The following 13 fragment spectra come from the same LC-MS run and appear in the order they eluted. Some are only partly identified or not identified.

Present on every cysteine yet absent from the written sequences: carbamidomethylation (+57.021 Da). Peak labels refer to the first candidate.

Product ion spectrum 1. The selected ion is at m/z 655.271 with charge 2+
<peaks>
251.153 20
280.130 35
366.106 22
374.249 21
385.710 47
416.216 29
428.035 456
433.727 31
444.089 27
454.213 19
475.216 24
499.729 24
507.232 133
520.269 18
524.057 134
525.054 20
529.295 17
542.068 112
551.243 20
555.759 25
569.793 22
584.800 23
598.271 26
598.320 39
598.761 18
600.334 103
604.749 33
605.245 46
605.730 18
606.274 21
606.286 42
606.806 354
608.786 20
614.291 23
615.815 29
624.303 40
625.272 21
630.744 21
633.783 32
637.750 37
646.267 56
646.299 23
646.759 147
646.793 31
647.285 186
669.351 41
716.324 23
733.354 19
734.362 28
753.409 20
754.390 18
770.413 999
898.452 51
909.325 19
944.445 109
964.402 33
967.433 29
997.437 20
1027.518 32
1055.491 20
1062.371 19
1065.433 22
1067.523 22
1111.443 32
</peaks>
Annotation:
733.35: y6
944.45: y8 +PN
1111.44: y9 +S(ph)
604.75: y10^2 +P
366.11: b3 +TPS(ph)
716.32: y6-NH3
507.23: y9-H3PO4^2
555.76: y10-H3PO4^2
606.29: prec-H3PO4^2
646.27: prec-H2O^2
646.76: prec-NH3^2
605.25: y10^2 13C
Putative peptide: TPS(ph)PNSNEQQK
Assignment confidence: 90%
Also possible: none in contention
Mods: phosphorylation on S3; Chemical formula: C49H81N16O24P; Protein: Differentially expressed in FDCP 6 homolog (DEF6, Q9H4E7)

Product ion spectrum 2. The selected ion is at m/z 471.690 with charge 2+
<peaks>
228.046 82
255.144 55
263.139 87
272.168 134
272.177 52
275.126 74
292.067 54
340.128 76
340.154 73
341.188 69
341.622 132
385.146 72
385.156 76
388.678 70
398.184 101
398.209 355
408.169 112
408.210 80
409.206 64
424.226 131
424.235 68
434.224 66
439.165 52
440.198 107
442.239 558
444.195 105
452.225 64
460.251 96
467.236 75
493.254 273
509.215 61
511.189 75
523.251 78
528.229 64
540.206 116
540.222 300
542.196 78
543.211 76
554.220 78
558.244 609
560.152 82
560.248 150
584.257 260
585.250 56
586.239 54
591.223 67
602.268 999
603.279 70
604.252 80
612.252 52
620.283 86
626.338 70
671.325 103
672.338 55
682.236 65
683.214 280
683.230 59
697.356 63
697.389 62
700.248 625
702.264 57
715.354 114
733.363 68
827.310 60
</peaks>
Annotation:
272.17: y2 +PR
439.17: y3 +S(ph)
540.22: y4 +T
700.25: y5 +C
255.14: y2-NH3
341.19: y3-H3PO4
442.24: y4-H3PO4
602.27: y5-H3PO4
682.24: y5-H2O
683.23: y5-NH3
341.62: y5-H2O^2
715.35: y6-H3PO4
385.16: b3-H2O
Putative peptide: ELCTS(ph)PR
Assignment confidence: 99%
Also possible: none in contention
Mods: phosphorylation on S5; Chemical formula: C34H60N11O16PS; Protein: Cerebellar degeneration-related protein 2-like (CDR2L, Q86X02)

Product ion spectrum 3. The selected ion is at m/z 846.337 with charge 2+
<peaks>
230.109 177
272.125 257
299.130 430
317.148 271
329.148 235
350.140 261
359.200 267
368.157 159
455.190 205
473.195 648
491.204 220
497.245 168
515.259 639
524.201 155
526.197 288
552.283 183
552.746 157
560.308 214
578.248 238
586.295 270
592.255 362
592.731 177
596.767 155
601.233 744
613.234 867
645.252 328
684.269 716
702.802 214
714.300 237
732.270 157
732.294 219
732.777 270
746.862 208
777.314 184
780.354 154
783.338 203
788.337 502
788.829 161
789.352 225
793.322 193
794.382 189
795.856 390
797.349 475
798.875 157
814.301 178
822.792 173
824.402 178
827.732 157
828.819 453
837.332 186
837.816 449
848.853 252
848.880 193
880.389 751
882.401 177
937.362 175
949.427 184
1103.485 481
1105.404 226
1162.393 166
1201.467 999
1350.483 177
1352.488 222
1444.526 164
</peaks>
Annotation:
359.20: y3 +PSR
526.20: y4 +S(ph)
613.23: y5 +S
684.27: y6 +A
783.34: y7 +V
880.39: y8 +P
524.20: y9^2 +S(ph)
1201.47: y11 +PG
601.23: y11^2
317.15: b4
491.20: b6 +SS
515.26: y5-H3PO4
586.30: y6-H3PO4
949.43: y9-H3PO4
1103.49: y11-H3PO4
592.73: y11-NH3^2
1444.53: y14-H2O
299.13: b4-H2O
473.20: b6-H2O
714.30: b9-H3PO4
797.35: prec-H3PO4^2
837.33: prec-H2O^2
837.82: prec-NH3^2
272.13: int. SSP
Putative peptide: AASSSSPGS(ph)PVASS(ph)PSR
Assignment confidence: 80%
Also possible: AASSSSPGS(ph)PVASSPS(ph)R (prob. 15%)
Protein: Golgi-specific brefeldin A-resistance guanine nucleotide exchange factor 1 (GBF1, Q92538)

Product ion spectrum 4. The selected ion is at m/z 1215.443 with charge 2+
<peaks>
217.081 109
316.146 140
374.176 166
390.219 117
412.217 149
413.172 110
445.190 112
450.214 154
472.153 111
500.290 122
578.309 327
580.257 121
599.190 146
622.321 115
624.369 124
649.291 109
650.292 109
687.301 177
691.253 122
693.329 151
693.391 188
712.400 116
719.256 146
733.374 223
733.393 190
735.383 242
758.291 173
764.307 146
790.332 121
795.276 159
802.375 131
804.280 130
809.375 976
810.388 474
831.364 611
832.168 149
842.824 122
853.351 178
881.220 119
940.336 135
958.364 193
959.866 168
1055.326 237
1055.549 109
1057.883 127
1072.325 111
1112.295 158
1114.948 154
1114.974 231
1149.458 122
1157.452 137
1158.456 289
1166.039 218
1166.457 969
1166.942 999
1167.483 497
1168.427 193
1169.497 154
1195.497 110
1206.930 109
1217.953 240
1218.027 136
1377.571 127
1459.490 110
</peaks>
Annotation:
450.21: y4
578.31: y5 +K
693.33: y6 +D
1195.50: y10
580.26: b5
958.36: y16-H3PO4^2
764.31: b7-H3PO4
1166.46: prec-H3PO4^2
1206.93: prec-NH3^2
Putative peptide: TSEVYS(ph)DDEEEEEDDKSSEK
Assignment confidence: 65%
Also possible: T(ph)SEVYSDDEEEEEDDKSSEK (prob. 20%)
Protein: RNA polymerase-associated protein RTF1 homolog (RTF1, Q92541)

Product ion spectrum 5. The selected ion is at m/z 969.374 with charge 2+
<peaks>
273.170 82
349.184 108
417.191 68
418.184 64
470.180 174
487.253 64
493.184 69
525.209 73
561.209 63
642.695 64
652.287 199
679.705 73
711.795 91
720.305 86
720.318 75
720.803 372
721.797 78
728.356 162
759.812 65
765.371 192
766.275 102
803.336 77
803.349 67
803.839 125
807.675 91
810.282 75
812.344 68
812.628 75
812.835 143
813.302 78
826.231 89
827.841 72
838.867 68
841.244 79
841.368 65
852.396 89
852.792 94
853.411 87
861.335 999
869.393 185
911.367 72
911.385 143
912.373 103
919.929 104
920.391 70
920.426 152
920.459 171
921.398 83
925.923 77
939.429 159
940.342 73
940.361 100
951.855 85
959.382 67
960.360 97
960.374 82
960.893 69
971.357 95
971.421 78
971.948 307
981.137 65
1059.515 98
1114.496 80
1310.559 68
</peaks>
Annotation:
349.18: y3 +SSR
652.29: y6 +SSE
765.37: y7 +L
852.40: y8 +S
939.43: y9 +S
861.34: y16^2
720.31: y14-H3PO4^2
812.34: y16-H3PO4^2
470.18: b5-H3PO4
920.39: prec-H3PO4^2
960.37: prec-H2O^2
Putative peptide: SEPSS(ph)PCSSSSLSSESSR
Assignment confidence: 55%
Also possible: SEPSSPCSS(ph)SSLSSESSR (prob. 20%); SEPSSPCS(ph)SSSLSSESSR (prob. 10%)
Protein: Cyclic AMP-dependent transcription factor ATF-6 beta (ATF6B, Q99941)

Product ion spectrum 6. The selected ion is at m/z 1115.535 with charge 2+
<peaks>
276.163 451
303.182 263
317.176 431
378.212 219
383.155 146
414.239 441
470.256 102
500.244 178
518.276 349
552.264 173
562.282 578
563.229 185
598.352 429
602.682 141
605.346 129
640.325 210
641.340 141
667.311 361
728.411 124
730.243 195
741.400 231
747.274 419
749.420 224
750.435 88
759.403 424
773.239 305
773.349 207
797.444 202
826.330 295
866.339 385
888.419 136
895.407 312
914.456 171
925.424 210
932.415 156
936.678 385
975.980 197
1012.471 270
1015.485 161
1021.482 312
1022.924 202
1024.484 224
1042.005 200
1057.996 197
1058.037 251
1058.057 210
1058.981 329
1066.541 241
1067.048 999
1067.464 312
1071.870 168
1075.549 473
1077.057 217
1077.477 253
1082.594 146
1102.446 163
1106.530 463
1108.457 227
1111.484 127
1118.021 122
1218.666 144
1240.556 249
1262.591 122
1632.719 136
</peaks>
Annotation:
562.28: y6
1262.59: y12
1632.72: y16
470.26: b5
598.35: b6 +K
1218.67: b12
914.46: y10-H3PO4
1066.54: prec-H3PO4^2
1106.53: prec-H2O^2
Putative peptide: ALPTSKPEGSLHS(ph)SPVGPSSSK
Assignment confidence: 50%
Also possible: ALPTSKPEGSLHSS(ph)PVGPSSSK (prob. 10%)

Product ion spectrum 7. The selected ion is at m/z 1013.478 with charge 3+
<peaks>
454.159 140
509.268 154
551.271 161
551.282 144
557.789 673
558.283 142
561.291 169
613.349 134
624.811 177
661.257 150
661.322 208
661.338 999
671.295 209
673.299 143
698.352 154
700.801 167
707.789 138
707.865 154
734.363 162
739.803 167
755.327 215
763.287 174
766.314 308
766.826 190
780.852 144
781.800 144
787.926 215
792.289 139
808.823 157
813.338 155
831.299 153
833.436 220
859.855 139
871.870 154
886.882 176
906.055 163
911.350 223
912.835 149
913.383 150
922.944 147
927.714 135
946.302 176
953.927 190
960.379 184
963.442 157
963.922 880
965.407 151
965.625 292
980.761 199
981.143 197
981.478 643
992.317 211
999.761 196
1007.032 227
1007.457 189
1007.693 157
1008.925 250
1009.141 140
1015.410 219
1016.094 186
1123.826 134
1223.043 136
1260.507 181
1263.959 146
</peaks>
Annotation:
734.36: y6
509.27: y9^2 +PVS
557.79: y10^2 +P
960.38: b8
813.34: b15^2
698.35: y13-H2O^2
953.93: b18-H2O^2
1007.46: prec-H2O^3
Putative peptide: NSQKHS(ph)PTSEPTPPGDALPPVSSPHTHR
Assignment confidence: 35%
Also possible: NSQKHSPTSEPT(ph)PPGDALPPVSSPHTHR (prob. 5%); NS(ph)QKHSPTSEPTPPGDALPPVSSPHTHR (prob. 5%); NSQKHSPTS(ph)EPTPPGDALPPVSSPHTHR (prob. 5%)

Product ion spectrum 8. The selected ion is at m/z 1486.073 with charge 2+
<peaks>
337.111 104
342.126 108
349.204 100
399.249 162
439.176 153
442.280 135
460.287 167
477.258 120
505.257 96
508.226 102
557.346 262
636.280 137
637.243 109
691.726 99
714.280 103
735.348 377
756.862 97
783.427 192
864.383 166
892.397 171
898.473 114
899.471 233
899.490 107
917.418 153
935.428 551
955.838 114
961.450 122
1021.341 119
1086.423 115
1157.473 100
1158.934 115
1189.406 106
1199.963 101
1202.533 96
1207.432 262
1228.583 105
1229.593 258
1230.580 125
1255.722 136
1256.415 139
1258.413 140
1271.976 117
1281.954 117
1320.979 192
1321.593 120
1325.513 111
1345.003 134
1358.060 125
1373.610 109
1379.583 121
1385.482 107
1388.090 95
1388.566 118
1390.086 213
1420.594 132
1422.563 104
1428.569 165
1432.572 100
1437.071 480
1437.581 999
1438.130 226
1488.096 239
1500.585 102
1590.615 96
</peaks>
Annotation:
349.20: y3 +TTK
477.26: y4 +Q
735.35: y6 +EE
864.38: y7 +E
935.43: y8 +A
1256.42: y21^2
460.29: b4
557.35: b5 +P
783.43: b7 +PE
898.47: b8 +D
1228.58: b11 +SQD
917.42: y8-H2O
1158.93: y20-H3PO4^2
1207.43: y21-H3PO4^2
1345.00: y23-H3PO4^2
1385.48: y23-NH3^2
442.28: b4-H2O
1437.07: prec-H3PO4^2
342.13: int. PED
439.18: int. PPED
1437.58: prec-H3PO4^2 13C
Putative peptide: ALFKPPEDSQDDES(ph)DS(ph)DAEEEQTTK
Assignment confidence: 85%
Also possible: none in contention
Mods: phosphorylation on S14 and phosphorylation on S16; Chemical formula: C115H177N29O59P2; Protein: THO complex subunit 5 (THOC5, Q13769)

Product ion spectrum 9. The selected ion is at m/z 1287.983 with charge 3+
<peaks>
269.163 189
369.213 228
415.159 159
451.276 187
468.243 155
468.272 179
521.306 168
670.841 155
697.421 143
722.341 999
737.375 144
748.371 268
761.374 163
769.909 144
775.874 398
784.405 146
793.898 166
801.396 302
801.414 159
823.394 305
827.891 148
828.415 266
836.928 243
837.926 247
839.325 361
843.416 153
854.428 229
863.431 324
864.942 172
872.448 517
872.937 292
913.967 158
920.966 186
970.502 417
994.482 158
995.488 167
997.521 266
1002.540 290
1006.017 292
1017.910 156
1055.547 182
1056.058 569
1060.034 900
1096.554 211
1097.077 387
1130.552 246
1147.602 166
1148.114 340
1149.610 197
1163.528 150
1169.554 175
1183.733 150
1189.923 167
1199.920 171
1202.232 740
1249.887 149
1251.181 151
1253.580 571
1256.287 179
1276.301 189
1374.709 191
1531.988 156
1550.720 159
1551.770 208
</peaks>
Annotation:
722.34: y6
823.39: y7 +T
1253.58: y12
1550.72: y15 +PTV
775.87: y15^2
1060.03: y21^2
697.42: b7
737.38: b15^2
801.41: b16^2 +Q
836.93: b17^2 +A
872.45: b18^2 +A
920.97: b19^2 +P
970.50: b20^2 +V
1006.02: b21^2 +A
1055.55: b22^2 +V
828.42: b17-NH3^2
863.43: b18-H2O^2
997.52: b21-NH3^2
1097.08: b23-H2O^2
1147.60: b24-H2O^2
1148.11: b24-NH3^2
369.21: int. PLAS
Putative peptide: TKPLASVTNANTSSTQAAPVAVTTPTVSSGQATPTS(ph)PIK
Assignment confidence: 80%
Also possible: TKPLASVTNANTSSTQAAPVAVTTPTVSSGQATPT(ph)SPIK (prob. 10%)
Protein: Protein phosphatase 1 regulatory subunit 12A (PPP1R12A, O14974)

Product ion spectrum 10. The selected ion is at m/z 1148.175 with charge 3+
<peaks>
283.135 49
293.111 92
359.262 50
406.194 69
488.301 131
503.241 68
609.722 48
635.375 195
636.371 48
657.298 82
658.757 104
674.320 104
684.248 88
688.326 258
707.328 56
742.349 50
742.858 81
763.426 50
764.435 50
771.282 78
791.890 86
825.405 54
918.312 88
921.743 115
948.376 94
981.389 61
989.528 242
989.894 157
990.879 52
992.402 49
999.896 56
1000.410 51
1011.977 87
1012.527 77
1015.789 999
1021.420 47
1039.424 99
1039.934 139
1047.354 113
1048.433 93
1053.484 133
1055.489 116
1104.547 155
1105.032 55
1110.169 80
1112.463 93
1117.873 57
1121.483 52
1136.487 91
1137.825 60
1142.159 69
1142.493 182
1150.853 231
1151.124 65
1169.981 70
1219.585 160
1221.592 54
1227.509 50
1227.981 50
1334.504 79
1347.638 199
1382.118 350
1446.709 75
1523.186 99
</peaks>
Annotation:
359.26: y3 +VIK
488.30: y4 +E
635.38: y5 +F
763.43: y6 +Q
989.53: y8 +PE
1104.55: y9 +D
1219.59: y10 +D
1347.64: y11 +Q
674.32: y11^2
1446.71: y12 +V
503.24: b4
684.25: b5 +T(ph)
771.28: b6 +S
918.31: b7 +M(ox)
1047.35: b8 +E
1334.50: b11 +STV
948.38: b17^2
1048.43: b19^2 +TV
1112.46: b20^2 +Q
1169.98: b21^2 +D
1227.51: b22^2 +D
609.72: b10-NH3^2
658.76: b11-H2O^2
989.89: b18-H2O^2
1039.42: b19-H2O^2
1039.93: b19-NH3^2
1142.16: prec-H2O^3
1142.49: prec-NH3^3
Putative peptide: RCSVT(ph)SM(ox)ESTVSSGTQTTVQDDPEQFEVIK
Assignment confidence: 40%
Also possible: RCS(ph)VTSM(ox)ESTVSSGTQTTVQDDPEQFEVIK (prob. 35%); RCSVTS(ph)M(ox)ESTVSSGTQTTVQDDPEQFEVIK (prob. 20%)
Protein: Brefeldin A-inhibited guanine nucleotide-exchange protein 2 (ARFGEF2, Q9Y6D5)

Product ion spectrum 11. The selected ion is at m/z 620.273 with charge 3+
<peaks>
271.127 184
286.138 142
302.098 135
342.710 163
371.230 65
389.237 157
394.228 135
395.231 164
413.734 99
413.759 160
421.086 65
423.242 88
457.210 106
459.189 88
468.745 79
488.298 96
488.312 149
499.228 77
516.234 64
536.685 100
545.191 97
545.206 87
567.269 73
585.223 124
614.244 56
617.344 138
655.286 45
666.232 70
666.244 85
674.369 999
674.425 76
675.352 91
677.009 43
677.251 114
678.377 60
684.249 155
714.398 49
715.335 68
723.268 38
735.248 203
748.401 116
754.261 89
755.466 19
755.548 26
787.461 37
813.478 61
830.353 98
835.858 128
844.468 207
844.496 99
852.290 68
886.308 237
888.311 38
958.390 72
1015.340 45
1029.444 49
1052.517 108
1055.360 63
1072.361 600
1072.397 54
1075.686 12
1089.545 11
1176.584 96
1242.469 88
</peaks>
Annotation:
389.24: y3 +LEK
488.31: y4 +V
617.34: y5 +E
674.37: y6 +G
787.46: y7 +I
394.23: y7^2
844.47: y8 +G
684.25: b5
886.31: b7 +SD
1015.34: b8 +E
1072.36: b9 +G
536.69: b9^2
1242.47: b11 +IG
371.23: y3-H2O
413.73: y8-H2O^2
499.23: b4-H3PO4
666.24: b5-H2O
754.26: b6-NH3
459.19: b8-H3PO4^2
677.25: b12-H2O^2
286.14: int. GEV
302.10: int. DEG
Putative peptide: RSS(ph)WSSDEGIGEVLEK
Assignment confidence: 50%
Also possible: RS(ph)SWSSDEGIGEVLEK (prob. 40%); RSSWS(ph)SDEGIGEVLEK (prob. 5%)
Protein: Transmembrane protein 94 (TMEM94, Q12767)

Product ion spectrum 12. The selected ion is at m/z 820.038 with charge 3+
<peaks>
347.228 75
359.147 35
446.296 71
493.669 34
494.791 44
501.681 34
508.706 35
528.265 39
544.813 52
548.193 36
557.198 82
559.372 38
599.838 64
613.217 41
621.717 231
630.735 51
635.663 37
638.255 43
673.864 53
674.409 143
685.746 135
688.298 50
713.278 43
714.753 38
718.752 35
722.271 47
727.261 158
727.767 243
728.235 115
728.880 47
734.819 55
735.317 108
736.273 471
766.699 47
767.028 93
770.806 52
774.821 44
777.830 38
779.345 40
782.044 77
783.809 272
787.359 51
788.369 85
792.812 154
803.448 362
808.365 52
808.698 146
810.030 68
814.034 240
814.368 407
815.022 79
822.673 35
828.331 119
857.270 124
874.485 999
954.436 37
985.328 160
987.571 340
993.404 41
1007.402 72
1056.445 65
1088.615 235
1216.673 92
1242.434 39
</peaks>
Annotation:
347.23: y3 +VTK
446.30: y4 +V
1216.67: y10
788.37: b8
599.84: y10-H2O^2
814.03: prec-H2O^3
814.37: prec-NH3^3
Putative peptide: EGTCLAVGTS(ph)EGEVQLWDVVTK
Assignment confidence: 35%
Also possible: EGTCLAVGT(ph)SEGEVQLWDVVTK (prob. 10%); EGT(ph)CLAVGTSEGEVQLWDVVTK (prob. 10%)

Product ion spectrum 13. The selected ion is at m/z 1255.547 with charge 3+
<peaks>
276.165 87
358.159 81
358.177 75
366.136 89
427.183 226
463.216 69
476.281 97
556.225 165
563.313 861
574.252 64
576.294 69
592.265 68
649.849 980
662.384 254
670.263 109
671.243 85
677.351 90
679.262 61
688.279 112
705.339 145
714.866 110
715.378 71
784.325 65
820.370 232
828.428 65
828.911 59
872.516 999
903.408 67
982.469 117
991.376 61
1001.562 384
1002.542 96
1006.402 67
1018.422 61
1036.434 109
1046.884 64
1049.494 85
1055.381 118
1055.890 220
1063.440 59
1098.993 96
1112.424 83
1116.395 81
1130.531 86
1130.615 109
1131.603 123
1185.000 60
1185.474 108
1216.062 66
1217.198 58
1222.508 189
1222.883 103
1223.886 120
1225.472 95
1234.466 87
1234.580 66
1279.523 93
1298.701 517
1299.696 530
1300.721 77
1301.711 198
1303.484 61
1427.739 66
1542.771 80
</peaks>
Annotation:
276.17: y2 +TR
476.28: y4 +SI
563.31: y5 +S
662.38: y6 +V
872.52: y8 +PL
1001.56: y9 +E
1130.62: y10 +E
1298.70: y12 +PA
649.85: y12^2
1427.74: y13 +E
1542.77: y14 +D
828.43: y15^2 +L
576.29: b5
705.34: b6 +E
820.37: b7 +D
1036.43: b9 +TD
1222.51: b11 +GE
1279.52: b12 +G
1130.53: y20-H3PO4^2
903.41: b8-H2O
1018.42: b9-H2O
677.35: a6
1222.88: prec-H3PO4^3
358.16: int. ELD
427.18: int. EPAE
463.22: int. ISDF
1299.70: y12 13C
Putative peptide: LISDFEDTDGEGGAYT(ph)DNELDEPAEEPLVSSITR
Assignment confidence: 90%
Also possible: LISDFEDTDGEGGAY(ph)TDNELDEPAEEPLVSSITR (prob. 5%)
Mods: phosphorylation on T16; Chemical formula: C156H239N38O68P; Protein: Tight junction protein 2 (TJP2, Q9UDY2)

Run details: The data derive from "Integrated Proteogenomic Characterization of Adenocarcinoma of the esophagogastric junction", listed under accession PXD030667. Source species: Homo sapiens. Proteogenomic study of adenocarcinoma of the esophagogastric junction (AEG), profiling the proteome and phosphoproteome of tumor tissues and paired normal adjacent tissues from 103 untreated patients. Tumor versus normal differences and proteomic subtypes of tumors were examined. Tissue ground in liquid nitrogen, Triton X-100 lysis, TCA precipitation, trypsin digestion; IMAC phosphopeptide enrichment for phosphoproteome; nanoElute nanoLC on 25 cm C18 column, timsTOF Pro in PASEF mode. Digestion: trypsin.